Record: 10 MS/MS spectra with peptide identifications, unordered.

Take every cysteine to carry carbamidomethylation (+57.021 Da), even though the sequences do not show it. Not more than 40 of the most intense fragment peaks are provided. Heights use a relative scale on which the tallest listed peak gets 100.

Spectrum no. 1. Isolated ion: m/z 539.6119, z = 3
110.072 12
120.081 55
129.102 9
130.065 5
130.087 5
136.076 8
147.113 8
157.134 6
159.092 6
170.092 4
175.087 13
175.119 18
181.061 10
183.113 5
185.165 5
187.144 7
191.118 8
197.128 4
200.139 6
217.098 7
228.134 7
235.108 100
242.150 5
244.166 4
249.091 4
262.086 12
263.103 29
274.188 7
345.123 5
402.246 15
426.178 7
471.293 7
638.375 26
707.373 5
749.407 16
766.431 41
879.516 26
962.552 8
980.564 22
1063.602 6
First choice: DFLNM(+15.99)TIQVHQVR (near certain)
Explained peaks:
110.072 12 Imm-H
120.081 55 Imm-F
129.102 9 ?
130.065 5 ?
130.087 5 ?
136.076 8 ?
147.113 8 ?
157.134 6 ?
159.092 6 ?
170.092 4 ?
175.087 13 ?
175.119 18 y_1
181.061 10 ?
183.113 5 ?
185.165 5 ?
187.144 7 ?
191.118 8 ?
197.128 4 ?
200.139 6 LN-CO internal
217.098 7 ?
228.134 7 LN internal
235.108 100 a_2
242.150 5 IQ internal
244.166 4 ?
249.091 4 M(+15.99)T internal
262.086 12 NM(+15.99) internal
263.103 29 b_2
274.188 7 y_2
345.123 5 ?
402.246 15 y_3
426.178 7 ?
471.293 7 ?
638.375 26 y_5
707.373 5 ?
749.407 16 y_6-NH3
766.431 41 y_6
879.516 26 y_7
962.552 8 y_8-H2O
980.564 22 y_8
1063.602 6 y_9-CH4SO

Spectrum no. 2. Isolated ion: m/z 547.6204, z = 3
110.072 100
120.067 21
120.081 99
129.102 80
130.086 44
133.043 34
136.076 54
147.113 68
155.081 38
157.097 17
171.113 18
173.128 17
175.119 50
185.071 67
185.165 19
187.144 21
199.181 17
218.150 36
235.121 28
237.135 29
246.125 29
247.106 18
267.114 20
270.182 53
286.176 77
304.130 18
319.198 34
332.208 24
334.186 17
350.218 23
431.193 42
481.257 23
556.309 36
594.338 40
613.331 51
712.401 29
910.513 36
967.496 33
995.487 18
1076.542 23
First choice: FPHVIPTCEQITAK (very likely)
Explained peaks:
110.072 100 Imm-H
120.067 21 ?
120.081 99 Imm-F
129.102 80 y_1-H2O
130.086 44 y_1-NH3
133.043 34 Imm-C(cam)
136.076 54 ?
147.113 68 y_1
155.081 38 ?
157.097 17 ?
171.113 18 ?
173.128 17 ?
175.119 50 ?
185.071 67 ?
185.165 19 ?
187.144 21 ?
199.181 17 ?
218.150 36 y_2
235.121 28 ?
237.135 29 ?
246.125 29 ?
247.106 18 ?
267.114 20 ?
270.182 53 ?
286.176 77 ITA internal
304.130 18 ?
319.198 34 y_3
332.208 24 ?
334.186 17 PHV internal
350.218 23 HVI internal
431.193 42 ?
481.257 23 b_4
556.309 36 ?
594.338 40 b_5
613.331 51 ?
712.401 29 ?
910.513 36 ?
967.496 33 ?
995.487 18 ?
1076.542 23 ?

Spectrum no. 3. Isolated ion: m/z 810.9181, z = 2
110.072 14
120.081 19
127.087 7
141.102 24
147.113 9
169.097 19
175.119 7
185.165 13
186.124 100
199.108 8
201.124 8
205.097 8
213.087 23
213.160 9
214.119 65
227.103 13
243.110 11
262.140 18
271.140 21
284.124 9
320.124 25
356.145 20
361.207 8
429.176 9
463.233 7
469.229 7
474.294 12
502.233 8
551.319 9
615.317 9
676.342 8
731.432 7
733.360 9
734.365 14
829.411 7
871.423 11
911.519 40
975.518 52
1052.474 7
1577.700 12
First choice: NVGFDIPM(+15.99)GTVLVDK (near certain)
Explained peaks:
110.072 14 ?
120.081 19 Imm-F
127.087 7 ?
141.102 24 ?
147.113 9 y_1
169.097 19 ?
175.119 7 ?
185.165 13 VL-CO internal
186.124 100 a_2
199.108 8 ?
201.124 8 TV internal
205.097 8 GF internal
213.087 23 ?
213.160 9 VL internal
214.119 65 b_2
227.103 13 ?
243.110 11 ?
262.140 18 y_2
271.140 21 b_3
284.124 9 ?
320.124 25 GFD internal
356.145 20 ?
361.207 8 y_3
429.176 9 ?
463.233 7 ?
469.229 7 ?
474.294 12 y_4
502.233 8 PM(+15.99)GTV internal
551.319 9 ?
615.317 9 PM(+15.99)GTVL internal
676.342 8 ?
731.432 7 y_7
733.360 9 ?
734.365 14 ?
829.411 7 ?
871.423 11 ?
911.519 40 y_9-CH4SO
975.518 52 y_9
1052.474 7 ?
1577.700 12 ?

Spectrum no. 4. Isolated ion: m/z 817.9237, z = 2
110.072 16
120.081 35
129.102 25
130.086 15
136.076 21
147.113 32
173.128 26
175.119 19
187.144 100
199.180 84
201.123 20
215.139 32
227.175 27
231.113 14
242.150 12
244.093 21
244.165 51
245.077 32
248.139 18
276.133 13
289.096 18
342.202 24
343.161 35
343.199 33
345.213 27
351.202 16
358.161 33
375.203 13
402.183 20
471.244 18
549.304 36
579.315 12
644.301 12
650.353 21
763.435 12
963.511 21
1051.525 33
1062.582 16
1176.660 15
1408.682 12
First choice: LIDEICQIAAYTPK (near certain)
Explained peaks:
110.072 16 ?
120.081 35 ?
129.102 25 y_1-H2O
130.086 15 y_1-NH3
136.076 21 Imm-Y
147.113 32 y_1
173.128 26 ?
175.119 19 ?
187.144 100 ?
199.180 84 a_2
201.123 20 ?
215.139 32 ?
227.175 27 b_2
231.113 14 ?
242.150 12 ?
244.093 21 ?
244.165 51 y_2
245.077 32 ?
248.139 18 ?
276.133 13 ?
289.096 18 ?
342.202 24 b_3
343.161 35 ?
343.199 33 ?
345.213 27 y_3
351.202 16 ?
358.161 33 IDE internal
375.203 13 ?
402.183 20 ICQ internal
471.244 18 b_4
549.304 36 ?
579.315 12 y_5
644.301 12 ?
650.353 21 y_6
763.435 12 y_7
963.511 21 ?
1051.525 33 y_9
1062.582 16 ?
1176.660 15 ?
1408.682 12 y_12

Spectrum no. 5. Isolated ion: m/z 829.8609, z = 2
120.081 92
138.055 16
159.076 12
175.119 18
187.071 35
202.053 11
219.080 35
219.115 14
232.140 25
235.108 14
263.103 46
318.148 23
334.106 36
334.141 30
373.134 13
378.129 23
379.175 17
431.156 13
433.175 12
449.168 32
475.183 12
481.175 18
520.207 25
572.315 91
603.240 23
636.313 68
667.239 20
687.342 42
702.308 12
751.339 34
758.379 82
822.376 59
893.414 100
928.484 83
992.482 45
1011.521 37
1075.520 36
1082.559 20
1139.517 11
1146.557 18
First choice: ADFDAM(+15.99)VAADGTVM(+15.99)GR (near certain)
Explained peaks:
120.081 92 Imm-F
138.055 16 ?
159.076 12 a_2
175.119 18 y_1
187.071 35 b_2
202.053 11 ?
219.080 35 AM(+15.99) internal
219.115 14 ?
232.140 25 y_2
235.108 14 DF-CO internal
263.103 46 DF internal
318.148 23 AM(+15.99)V internal
334.106 36 DAM(+15.99) internal
334.141 30 b_3
373.134 13 ?
378.129 23 DFD internal
379.175 17 y_3
431.156 13 b_4-H2O
433.175 12 DAM(+15.99)V internal
449.168 32 b_4
475.183 12 ?
481.175 18 FDAM(+15.99) internal
520.207 25 b_5
572.315 91 y_6-CH4SO
603.240 23 b_6-CH4SO
636.313 68 y_6
667.239 20 b_6
687.342 42 y_7-CH4SO
702.308 12 b_7-CH4SO
751.339 34 y_7
758.379 82 y_8-CH4SO
822.376 59 y_8
893.414 100 y_9
928.484 83 y_10-CH4SO
992.482 45 y_10
1011.521 37 ?
1075.520 36 y_11-CH4SO
1082.559 20 ?
1139.517 11 y_11
1146.557 18 y_12-CH4SO

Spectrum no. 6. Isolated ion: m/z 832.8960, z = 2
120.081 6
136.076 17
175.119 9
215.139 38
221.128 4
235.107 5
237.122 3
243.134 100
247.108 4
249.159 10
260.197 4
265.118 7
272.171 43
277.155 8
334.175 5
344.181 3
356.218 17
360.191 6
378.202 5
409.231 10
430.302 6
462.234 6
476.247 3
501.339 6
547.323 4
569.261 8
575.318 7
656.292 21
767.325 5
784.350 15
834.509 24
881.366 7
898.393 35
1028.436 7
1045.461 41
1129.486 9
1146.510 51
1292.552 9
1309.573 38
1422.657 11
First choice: LEIYTFNQSCHPR (near certain)
Explained peaks:
120.081 6 Imm-F
136.076 17 Imm-Y
175.119 9 y_1
215.139 38 a_2
221.128 4 ?
235.107 5 ?
237.122 3 YT-CO internal
243.134 100 b_2
247.108 4 YT-H2O internal
249.159 10 IY-CO internal
260.197 4 ?
265.118 7 YT internal
272.171 43 y_2
277.155 8 IY internal
334.175 5 ?
344.181 3 ?
356.218 17 b_3
360.191 6 IYT-H2O internal
378.202 5 IYT internal
409.231 10 y_3
430.302 6 ?
462.234 6 ?
476.247 3 ?
501.339 6 ?
547.323 4 ?
569.261 8 y_4
575.318 7 ?
656.292 21 y_5
767.325 5 y_6-NH3
784.350 15 y_6
834.509 24 ?
881.366 7 y_7-NH3
898.393 35 y_7
1028.436 7 y_8-NH3
1045.461 41 y_8
1129.486 9 y_9-NH3
1146.510 51 y_9
1292.552 9 y_10-NH3
1309.573 38 y_10
1422.657 11 y_11

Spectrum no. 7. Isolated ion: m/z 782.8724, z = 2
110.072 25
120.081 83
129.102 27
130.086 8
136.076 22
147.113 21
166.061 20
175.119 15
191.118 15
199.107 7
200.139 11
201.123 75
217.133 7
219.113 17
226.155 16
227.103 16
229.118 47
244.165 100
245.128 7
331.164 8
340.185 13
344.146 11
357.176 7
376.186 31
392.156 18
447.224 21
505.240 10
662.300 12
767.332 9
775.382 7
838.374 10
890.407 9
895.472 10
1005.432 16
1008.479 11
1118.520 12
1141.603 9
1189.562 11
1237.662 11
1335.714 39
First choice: DIFALDDLSESDPK (near certain)
Explained peaks:
110.072 25 ?
120.081 83 Imm-F
129.102 27 y_1-H2O
130.086 8 y_1-NH3
136.076 22 ?
147.113 21 y_1
166.061 20 ?
175.119 15 ?
191.118 15 FA-CO internal
199.107 7 ?
200.139 11 ?
201.123 75 a_2
217.133 7 ?
219.113 17 FA internal
226.155 16 y_2-H2O
227.103 16 ?
229.118 47 b_2
244.165 100 y_2
245.128 7 ?
331.164 8 ?
340.185 13 ?
344.146 11 LDD internal
357.176 7 ?
376.186 31 b_3
392.156 18 ?
447.224 21 b_4
505.240 10 ?
662.300 12 y_6
767.332 9 ?
775.382 7 y_7
838.374 10 ?
890.407 9 y_8
895.472 10 ?
1005.432 16 y_9
1008.479 11 ?
1118.520 12 y_10
1141.603 9 ?
1189.562 11 y_11
1237.662 11 ?
1335.714 39 ?

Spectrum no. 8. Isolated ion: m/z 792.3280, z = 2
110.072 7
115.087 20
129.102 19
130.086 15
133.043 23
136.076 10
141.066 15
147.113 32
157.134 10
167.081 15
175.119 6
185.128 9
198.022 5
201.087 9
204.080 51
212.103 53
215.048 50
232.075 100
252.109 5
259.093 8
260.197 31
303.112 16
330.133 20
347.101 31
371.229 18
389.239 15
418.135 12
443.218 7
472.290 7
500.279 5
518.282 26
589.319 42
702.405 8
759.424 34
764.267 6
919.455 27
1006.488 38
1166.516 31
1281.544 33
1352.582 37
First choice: ACADCSCGLAEELK (near certain)
Explained peaks:
110.072 7 ?
115.087 20 ?
129.102 19 y_1-H2O
130.086 15 y_1-NH3
133.043 23 Imm-C(cam)
136.076 10 ?
141.066 15 ?
147.113 32 y_1
157.134 10 LA-CO internal
167.081 15 ?
175.119 6 ?
185.128 9 LA internal
198.022 5 ?
201.087 9 AE internal
204.080 51 a_2
212.103 53 ?
215.048 50 ?
232.075 100 b_2
252.109 5 ?
259.093 8 EE internal
260.197 31 y_2
303.112 16 b_3
330.133 20 ?
347.101 31 CAD internal
371.229 18 y_3-H2O
389.239 15 y_3
418.135 12 b_4
443.218 7 ?
472.290 7 ?
500.279 5 ?
518.282 26 y_4
589.319 42 y_5
702.405 8 y_6
759.424 34 y_7
764.267 6 ?
919.455 27 y_8
1006.488 38 y_9
1166.516 31 y_10
1281.544 33 y_11
1352.582 37 y_12

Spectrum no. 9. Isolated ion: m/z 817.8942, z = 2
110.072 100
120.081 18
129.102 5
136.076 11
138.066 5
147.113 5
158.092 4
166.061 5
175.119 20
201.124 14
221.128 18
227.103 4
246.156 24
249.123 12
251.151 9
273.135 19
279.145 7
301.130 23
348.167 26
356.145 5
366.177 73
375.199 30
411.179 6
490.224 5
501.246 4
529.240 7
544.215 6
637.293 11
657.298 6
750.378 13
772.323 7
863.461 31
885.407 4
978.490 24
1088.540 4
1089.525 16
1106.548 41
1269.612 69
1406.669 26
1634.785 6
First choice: DIHYQDLLFDEAR (near certain)
Explained peaks:
110.072 100 Imm-H
120.081 18 Imm-F
129.102 5 ?
136.076 11 Imm-Y
138.066 5 ?
147.113 5 ?
158.092 4 y_1-NH3
166.061 5 ?
175.119 20 y_1
201.124 14 a_2
221.128 18 ?
227.103 4 ?
246.156 24 y_2
249.123 12 ?
251.151 9 IH internal
273.135 19 HY-CO internal
279.145 7 ?
301.130 23 HY internal
348.167 26 b_3-H2O
356.145 5 ?
366.177 73 b_3
375.199 30 y_3
411.179 6 ?
490.224 5 y_4
501.246 4 a_4
529.240 7 b_4
544.215 6 HYQD internal
637.293 11 y_5
657.298 6 b_5
750.378 13 y_6
772.323 7 b_6
863.461 31 y_7
885.407 4 b_7
978.490 24 y_8
1088.540 4 y_9-H2O
1089.525 16 y_9-NH3
1106.548 41 y_9
1269.612 69 y_10
1406.669 26 y_11
1634.785 6 p

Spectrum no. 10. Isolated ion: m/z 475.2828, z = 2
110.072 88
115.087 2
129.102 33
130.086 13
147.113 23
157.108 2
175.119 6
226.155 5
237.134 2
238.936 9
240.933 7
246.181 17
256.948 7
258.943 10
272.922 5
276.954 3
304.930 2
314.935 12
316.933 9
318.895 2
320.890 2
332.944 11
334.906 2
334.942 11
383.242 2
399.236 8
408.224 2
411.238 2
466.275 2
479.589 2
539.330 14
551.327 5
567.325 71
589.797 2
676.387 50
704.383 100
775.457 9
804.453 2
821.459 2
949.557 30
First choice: RLEPAHVK (very likely)
Explained peaks:
110.072 88 Imm-H
115.087 2 ?
129.102 33 y_1-H2O
130.086 13 y_1-NH3
147.113 23 y_1
157.108 2 ?
175.119 6 ?
226.155 5 ?
237.134 2 HV internal
238.936 9 ?
240.933 7 ?
246.181 17 y_2
256.948 7 ?
258.943 10 ?
272.922 5 ?
276.954 3 ?
304.930 2 ?
314.935 12 ?
316.933 9 ?
318.895 2 ?
320.890 2 ?
332.944 11 ?
334.906 2 ?
334.942 11 ?
383.242 2 y_3
399.236 8 b_3
408.224 2 ?
411.238 2 ?
466.275 2 p-H2O²⁺
479.589 2 ?
539.330 14 a_5
551.327 5 y_5
567.325 71 b_5
589.797 2 ?
676.387 50 a_6
704.383 100 b_6
775.457 9 ?
804.453 2 ?
821.459 2 ?
949.557 30 p

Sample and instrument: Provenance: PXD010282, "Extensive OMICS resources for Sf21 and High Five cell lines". Organisms in this study: Spodoptera frugiperda and Trichoplusia ni. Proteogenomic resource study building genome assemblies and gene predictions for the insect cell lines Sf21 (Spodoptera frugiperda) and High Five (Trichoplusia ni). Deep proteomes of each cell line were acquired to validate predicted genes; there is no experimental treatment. The protease here was trypsin. The software merged each recognised isotope cluster into one peak at charge 1.